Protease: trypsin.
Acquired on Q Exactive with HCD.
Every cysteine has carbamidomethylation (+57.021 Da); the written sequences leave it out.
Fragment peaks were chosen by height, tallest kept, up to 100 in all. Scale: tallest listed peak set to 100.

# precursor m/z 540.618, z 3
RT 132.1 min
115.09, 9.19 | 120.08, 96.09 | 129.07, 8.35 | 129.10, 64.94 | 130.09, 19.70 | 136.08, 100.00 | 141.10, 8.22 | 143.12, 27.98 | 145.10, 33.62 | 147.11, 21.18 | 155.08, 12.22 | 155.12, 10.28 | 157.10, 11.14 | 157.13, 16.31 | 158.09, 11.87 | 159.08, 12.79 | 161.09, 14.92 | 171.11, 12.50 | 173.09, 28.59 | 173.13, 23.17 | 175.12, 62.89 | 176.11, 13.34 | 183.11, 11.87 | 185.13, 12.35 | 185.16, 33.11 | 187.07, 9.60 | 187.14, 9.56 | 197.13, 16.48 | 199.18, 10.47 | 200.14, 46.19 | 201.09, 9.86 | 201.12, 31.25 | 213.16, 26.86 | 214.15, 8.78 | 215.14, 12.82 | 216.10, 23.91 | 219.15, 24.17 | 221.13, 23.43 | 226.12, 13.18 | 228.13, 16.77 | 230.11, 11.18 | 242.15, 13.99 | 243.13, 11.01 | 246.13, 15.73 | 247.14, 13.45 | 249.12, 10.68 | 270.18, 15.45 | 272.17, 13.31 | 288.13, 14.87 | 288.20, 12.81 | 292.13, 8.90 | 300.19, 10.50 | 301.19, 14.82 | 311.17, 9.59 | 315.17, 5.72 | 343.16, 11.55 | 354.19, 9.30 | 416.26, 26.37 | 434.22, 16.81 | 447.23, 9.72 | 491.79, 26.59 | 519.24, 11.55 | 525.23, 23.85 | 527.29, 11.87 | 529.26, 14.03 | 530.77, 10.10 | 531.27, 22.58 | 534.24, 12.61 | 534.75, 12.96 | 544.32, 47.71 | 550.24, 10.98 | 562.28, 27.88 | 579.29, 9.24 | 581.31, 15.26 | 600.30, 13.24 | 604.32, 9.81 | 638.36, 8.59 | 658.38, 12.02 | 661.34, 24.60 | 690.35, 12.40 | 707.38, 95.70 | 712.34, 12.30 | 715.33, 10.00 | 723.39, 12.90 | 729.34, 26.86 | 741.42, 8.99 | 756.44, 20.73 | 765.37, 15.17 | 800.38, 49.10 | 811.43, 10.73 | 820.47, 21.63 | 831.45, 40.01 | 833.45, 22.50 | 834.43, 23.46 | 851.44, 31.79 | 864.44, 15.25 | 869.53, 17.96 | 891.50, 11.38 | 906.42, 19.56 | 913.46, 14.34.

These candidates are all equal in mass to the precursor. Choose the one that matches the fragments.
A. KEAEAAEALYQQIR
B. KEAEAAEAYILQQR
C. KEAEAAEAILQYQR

Pick A, KEAEAAEALYQQIR. b and y ions with a match: 13 for A, 8 for B and 10 for C.

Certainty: firm, 99%
Peak identities:
175.12 y1
288.20 y2
416.26 y3
544.32 y4
707.38 y5
354.19 y5^2
820.47 y6
891.50 y7
529.26 b5
600.30 b6
729.34 b7
800.38 b8
913.46 b9
158.09 y1-17
527.29 y4-17
690.35 y5-17
311.17 b3-18
301.19 a3
343.16 int. AEAA
136.08 immonium Y